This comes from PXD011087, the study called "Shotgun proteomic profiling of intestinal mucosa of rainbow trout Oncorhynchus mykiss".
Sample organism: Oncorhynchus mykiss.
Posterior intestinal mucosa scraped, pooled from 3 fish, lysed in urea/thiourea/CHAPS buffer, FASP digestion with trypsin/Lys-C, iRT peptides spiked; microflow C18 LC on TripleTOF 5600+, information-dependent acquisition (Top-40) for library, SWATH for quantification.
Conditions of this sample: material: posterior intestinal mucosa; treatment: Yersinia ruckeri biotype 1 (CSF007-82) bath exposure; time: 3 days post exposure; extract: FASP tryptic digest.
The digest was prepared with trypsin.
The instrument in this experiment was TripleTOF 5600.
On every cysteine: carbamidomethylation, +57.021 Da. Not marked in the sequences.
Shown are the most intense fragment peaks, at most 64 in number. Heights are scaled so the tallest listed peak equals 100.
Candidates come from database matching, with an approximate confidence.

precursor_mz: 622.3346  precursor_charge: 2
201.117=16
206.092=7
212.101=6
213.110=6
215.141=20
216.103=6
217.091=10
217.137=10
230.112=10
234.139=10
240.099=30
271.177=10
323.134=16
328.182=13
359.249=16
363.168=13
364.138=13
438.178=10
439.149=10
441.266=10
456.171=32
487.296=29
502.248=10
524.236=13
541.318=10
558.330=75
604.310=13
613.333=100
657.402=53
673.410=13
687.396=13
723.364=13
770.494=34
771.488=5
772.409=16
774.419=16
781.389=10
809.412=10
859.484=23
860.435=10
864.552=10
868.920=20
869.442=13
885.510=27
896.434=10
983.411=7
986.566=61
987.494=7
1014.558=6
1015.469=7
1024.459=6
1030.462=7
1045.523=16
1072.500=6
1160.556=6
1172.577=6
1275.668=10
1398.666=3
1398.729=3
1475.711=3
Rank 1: EQTDLVAQALR, almost certain
Explained intensity: 48%
Order not fixed by the main ion series: E1-Q2, Q8-R11
Peak identities: y4+ 487.30, y5+ +A 558.33, y6+ +V 657.40, y7+ +L 770.49, y8+ +D 885.51, y9+ +T 986.57, y2-NH3+ 271.18, y5-NH3+ 541.32, b2-H2O+ 240.10, b4-H2O+ 456.17, a2+ 230.11, precursor-H2O++ 613.33